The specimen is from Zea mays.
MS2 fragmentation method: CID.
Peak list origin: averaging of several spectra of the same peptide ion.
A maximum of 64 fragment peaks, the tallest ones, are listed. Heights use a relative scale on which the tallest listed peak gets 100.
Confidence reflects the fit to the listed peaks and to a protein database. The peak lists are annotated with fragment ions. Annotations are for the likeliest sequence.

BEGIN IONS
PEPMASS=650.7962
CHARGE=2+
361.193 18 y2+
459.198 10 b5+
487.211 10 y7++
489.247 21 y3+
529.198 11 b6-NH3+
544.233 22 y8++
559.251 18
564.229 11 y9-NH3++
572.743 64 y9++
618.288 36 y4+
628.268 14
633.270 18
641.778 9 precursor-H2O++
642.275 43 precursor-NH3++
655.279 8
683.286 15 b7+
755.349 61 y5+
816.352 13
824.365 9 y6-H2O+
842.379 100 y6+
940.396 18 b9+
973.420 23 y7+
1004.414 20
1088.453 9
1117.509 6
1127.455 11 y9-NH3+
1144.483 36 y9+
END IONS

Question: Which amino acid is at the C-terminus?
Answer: R (arginine).

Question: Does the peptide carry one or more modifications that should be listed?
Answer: No, nothing to report.

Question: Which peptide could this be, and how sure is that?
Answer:
1. GVGNMSHEQWR	99%

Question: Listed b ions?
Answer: b5, b7 and b9.